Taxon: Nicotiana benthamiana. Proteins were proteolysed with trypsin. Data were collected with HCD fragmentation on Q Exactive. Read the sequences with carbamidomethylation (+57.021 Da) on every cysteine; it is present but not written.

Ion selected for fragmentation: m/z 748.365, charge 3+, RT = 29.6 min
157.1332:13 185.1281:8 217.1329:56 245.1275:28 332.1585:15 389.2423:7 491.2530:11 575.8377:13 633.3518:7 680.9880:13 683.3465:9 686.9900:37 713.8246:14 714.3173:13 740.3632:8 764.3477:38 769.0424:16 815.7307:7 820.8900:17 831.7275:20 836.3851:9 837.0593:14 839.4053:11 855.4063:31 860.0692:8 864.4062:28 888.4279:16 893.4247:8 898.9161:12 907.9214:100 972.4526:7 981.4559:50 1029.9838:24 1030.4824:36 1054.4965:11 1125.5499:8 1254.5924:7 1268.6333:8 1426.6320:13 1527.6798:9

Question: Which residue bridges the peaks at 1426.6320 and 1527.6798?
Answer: A residue mass of 101.0477, that of threonine (T), matches the observed gap of 101.0478.

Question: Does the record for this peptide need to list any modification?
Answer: No modifications to list.

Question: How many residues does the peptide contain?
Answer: Length: 20 residues.

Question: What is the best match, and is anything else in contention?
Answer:
#1 LAPFSSLTGDESYQSRDLEK (prob. 0.99)

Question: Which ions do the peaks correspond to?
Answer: 157.13 is a2, 185.13 is b2, 217.13 is int PF-CO, 245.13 is int PF, 332.16 is int PFS, 389.24 is y3, 686.99 is y18+++, 713.82 is y12++, 764.35 is y13++, 820.89 is y14++, 855.41 is y15-H2O++, 864.41 is y15++, 898.92 is y16-H2O++, 907.92 is y16++, 972.45 is y17-H2O++, 981.46 is y17++, 1029.98 is y18++, 1030.48 is y18++ iso1, 1125.55 is y9, 1254.59 is y10, 1426.63 is y12, 1527.68 is y13